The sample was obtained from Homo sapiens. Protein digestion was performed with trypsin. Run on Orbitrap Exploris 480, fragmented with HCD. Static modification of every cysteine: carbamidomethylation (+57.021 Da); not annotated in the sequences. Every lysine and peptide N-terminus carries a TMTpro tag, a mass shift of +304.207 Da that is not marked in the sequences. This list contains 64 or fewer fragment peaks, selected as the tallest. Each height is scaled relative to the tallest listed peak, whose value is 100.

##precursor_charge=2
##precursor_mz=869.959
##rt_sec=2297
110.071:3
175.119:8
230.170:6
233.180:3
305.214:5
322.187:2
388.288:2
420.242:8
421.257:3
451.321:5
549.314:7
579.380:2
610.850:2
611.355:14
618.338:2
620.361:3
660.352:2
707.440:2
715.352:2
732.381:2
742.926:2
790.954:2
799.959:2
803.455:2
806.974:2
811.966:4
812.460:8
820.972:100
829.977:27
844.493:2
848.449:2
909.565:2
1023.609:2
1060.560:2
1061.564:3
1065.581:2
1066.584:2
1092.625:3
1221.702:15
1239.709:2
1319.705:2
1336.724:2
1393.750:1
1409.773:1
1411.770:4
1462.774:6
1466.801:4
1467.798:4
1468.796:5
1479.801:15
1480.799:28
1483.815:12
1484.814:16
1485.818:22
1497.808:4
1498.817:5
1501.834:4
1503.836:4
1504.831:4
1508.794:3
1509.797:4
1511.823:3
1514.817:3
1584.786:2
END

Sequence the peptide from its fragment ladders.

Taking the precursor at m/z 869.959 with its charge of 2+, we get a neutral mass of 1737.903 Da.

From a start of water plus a proton (19.018), the y ions read from the C-terminal end:
y1 175.119: +156.101 = R
y2 322.187: +147.068 = F
y3 421.257: +99.070 = V
y4 549.314: +128.057 = Q
End of the y ladder to MH+: 1189.60 = a stretch that the mass alone does not identify

b ladder (N-terminus first), start = proton (1.007):
b1 420.242: +419.235 = D with the terminal +304.21
b3 909.565: +489.323 = a gap, perhaps G + K(+304.21)
b4 1023.609: +114.044 = N

Across the two ladders, b 1023.609 to the complement of y 549.314: 166.99 = S(+79.97)

From these steps alone: D<gap 489.323>NS(ph)QVFR.

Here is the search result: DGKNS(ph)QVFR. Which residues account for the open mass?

The gap of 489.323 is GK(tmtpro), calculated 489.324.
The whole peptide comes to 1737.906 Da, against 1737.903 measured.

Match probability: 0.99
Peak annotations: [(820.97, "precursor-H3PO4++"), (1221.70, "y8-H3PO4"), (611.36, "y8-H3PO4++"), (420.24, "b1"), (175.12, "y1"), (549.31, "y4"), (305.21, "intact tag"), (421.26, "y3"), (1092.63, "b5-H3PO4"), (610.85, "b6-H3PO4++"), (322.19, "y2"), (618.34, "y5-H3PO4"), (1023.61, "b4"), (732.38, "y6-H3PO4"), (909.57, "b3")]